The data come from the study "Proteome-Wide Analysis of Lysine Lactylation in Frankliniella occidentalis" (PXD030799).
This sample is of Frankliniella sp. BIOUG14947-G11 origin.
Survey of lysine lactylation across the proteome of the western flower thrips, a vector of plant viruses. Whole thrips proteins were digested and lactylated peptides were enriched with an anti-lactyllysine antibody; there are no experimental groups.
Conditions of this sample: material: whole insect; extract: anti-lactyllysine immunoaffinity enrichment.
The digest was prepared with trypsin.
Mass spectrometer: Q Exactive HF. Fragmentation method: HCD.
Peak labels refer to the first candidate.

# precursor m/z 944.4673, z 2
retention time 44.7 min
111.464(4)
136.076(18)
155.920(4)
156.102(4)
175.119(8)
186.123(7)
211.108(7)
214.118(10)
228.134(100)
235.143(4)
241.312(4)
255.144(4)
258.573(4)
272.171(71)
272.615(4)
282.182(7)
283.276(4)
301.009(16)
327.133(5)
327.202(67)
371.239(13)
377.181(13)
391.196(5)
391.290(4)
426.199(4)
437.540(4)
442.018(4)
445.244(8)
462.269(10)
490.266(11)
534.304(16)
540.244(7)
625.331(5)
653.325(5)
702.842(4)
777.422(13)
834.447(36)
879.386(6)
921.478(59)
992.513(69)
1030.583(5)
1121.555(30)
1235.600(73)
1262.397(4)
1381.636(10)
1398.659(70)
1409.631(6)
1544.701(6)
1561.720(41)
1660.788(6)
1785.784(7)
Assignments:
Y immonium	136.08
y1	175.12
int. NV-28	186.12
b2-17	211.11
int. NV	214.12
b2	228.13
y2-17	255.14
y2	272.17
int. YY	327.13
b3	327.20
y3	371.24
int. NVY	377.18
int. VYY	426.20
a4	462.27
b4	490.27
y4	534.30
int. NVYY	540.24
a5	625.33
b5	653.33
y6	777.42
y7	834.45
b7-17	879.39
y8	921.48
y9	992.51
y10	1121.56
y11	1235.60
y12-17	1381.64
y12	1398.66
y13-17	1544.70
y13	1561.72
y14	1660.79
Putative IDs:
* INVYYNEASGGK[+58.0055]YVPR [0.75]
Precursor neutral mass: 1886.920 Da